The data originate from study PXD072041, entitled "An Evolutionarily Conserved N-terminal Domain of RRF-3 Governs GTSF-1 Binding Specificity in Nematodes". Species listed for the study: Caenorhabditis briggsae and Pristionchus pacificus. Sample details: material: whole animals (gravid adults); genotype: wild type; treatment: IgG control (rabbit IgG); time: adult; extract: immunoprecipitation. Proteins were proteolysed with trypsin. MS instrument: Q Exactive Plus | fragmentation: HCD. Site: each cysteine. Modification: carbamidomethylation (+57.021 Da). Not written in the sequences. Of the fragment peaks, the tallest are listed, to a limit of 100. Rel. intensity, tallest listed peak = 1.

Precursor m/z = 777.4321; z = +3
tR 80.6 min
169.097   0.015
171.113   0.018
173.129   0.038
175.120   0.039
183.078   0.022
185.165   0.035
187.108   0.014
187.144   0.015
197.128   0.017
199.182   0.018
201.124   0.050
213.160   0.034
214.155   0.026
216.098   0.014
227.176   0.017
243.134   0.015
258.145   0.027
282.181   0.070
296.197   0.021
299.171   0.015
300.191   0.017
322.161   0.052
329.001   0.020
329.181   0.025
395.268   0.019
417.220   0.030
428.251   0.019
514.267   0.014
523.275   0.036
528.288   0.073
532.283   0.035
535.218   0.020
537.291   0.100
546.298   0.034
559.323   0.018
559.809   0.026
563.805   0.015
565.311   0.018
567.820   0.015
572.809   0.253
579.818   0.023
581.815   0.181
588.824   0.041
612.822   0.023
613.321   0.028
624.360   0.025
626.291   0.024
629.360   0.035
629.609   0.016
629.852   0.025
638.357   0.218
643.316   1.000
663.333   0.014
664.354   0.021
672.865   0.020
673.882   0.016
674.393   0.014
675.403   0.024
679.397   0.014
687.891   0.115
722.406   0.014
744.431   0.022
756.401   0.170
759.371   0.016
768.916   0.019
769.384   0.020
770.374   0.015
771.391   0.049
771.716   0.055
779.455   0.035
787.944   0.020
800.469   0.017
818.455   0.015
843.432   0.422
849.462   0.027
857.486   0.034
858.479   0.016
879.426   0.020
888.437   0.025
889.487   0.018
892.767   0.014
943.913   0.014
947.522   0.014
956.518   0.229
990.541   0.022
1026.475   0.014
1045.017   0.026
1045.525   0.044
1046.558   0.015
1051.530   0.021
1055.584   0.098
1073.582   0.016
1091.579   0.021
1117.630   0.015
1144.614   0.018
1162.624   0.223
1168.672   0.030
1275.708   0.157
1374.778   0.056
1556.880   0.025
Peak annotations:
- 175.120: y_1
- 417.220: y_3
- 643.316: y_5
- 322.161: y_5^2
- 756.401: y_6
- 843.432: y_7
- 956.518: y_8
- 1055.584: y_9
- 1168.672: y_10
- 258.145: b_3
- 329.181: b_4
- 428.251: b_5
- 565.311: b_6
- 818.455: b_9
- 889.487: b_10
- 990.541: b_11
- 1091.579: b_12
- 546.298: b_12^2
- 1162.624: b_13
- 581.815: b_13^2
- 1275.708: b_14
- 638.357: b_14^2
- 1374.778: b_15
- 687.891: b_15^2
- 744.431: b_16^2
- 787.944: b_17^2
- 626.291: y_5-NH3
- 1073.582: b_12-H2O
- 537.291: b_12-H2O^2
- 1144.614: b_13-H2O
- 572.809: b_13-H2O^2
- 629.360: b_14-H2O^2
- 1556.880: b_17-H2O
- 171.113: int(AV)
- 173.129: int(LS-CO)
- 185.165: int(IV-CO)
- 201.124: int(LS)
- 213.160: int(IV)
- 282.181: int(VLS-H2O)
- 300.191: int(VLS)
Sequence: SAVAVHPGVATTAIVLSIPENQR
Estimated confidence: 98%
Other possibilities: none
Modified residues: none
Chemical formula: C102H172N30O32
Calculated mass: 2329.2754 Da
Mass error: -0.4 ppm
Bonds covered: 16 of 22
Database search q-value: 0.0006
Source protein: Dehydrogenase (WBGene00091784, A0A8R1U5U7)
Residues: 201-223
Species: Pristionchus pacificus
Neutral mass: 2329.274 Da